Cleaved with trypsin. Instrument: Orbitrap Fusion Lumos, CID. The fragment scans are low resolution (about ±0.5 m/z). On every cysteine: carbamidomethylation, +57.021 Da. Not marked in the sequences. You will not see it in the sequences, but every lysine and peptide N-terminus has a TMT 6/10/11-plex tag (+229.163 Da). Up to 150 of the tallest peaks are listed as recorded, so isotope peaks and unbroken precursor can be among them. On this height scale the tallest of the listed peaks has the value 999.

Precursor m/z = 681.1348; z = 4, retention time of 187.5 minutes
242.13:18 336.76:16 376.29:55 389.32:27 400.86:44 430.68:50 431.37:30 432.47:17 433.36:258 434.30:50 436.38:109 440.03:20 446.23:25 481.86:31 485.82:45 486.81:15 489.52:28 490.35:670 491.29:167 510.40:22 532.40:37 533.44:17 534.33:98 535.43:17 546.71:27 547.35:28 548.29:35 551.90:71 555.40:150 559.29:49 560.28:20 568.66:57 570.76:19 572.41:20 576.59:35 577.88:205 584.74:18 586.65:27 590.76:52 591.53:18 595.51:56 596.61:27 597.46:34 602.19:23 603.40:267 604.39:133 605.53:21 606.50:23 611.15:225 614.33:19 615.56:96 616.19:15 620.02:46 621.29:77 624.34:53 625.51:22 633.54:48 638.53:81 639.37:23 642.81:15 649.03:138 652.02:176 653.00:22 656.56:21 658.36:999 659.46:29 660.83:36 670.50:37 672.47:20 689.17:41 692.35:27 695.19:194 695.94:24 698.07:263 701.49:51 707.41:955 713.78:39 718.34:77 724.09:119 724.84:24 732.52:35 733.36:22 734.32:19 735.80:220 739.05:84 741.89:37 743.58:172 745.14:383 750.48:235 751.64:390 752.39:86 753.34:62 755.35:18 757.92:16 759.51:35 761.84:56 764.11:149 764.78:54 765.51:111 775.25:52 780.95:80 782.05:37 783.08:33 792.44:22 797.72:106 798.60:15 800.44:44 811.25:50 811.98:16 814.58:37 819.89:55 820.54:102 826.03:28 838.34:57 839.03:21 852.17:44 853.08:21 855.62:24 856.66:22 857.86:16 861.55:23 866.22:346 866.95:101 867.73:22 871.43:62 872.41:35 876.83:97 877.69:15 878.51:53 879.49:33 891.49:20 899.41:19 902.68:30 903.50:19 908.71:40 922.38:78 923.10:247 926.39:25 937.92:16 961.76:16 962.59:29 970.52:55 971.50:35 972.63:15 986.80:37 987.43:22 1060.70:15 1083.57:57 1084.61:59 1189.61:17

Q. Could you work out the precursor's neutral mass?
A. 2720.510 Da, from (m/z − 1.00728) × 4.

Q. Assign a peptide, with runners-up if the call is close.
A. EAELQAVLHPEFHIQFLGGK - 0.99

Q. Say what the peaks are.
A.
376.29  y1
433.36  y2
490.35  y3
603.40  y4
750.48  y5
878.51  y6
638.53  y9++
751.64  y11++
876.83  y13++
559.29  b3
800.44  b5
871.43  b6
436.38  b6++
970.52  b7
1083.57  b8
611.15  b9++
724.09  b11++
797.72  b12++
866.22  b13++
577.88  b13+++
615.56  b14+++
658.36  b15+++
707.41  b16+++
745.14  b17+++
764.11  b18+++
434.30  y2 isotope
491.29  y3 isotope
560.28  b3 isotope
604.39  y4 isotope
872.41  b6 isotope
879.49  y6 isotope
971.50  b7 isotope

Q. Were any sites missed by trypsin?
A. None present.

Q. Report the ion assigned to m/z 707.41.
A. The ion observed at m/z 707.41 is b16+++. It represents the first 16 residues (EAELQAVLHPEFHIQF), charge 3+.

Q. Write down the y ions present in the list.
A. y1, y2, y3, y4, y5, y6, y9, y11 and y13.

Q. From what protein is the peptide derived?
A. FAST kinase domain-containing protein 4 (TBRG4, Q969Z0), residues 424 to 443.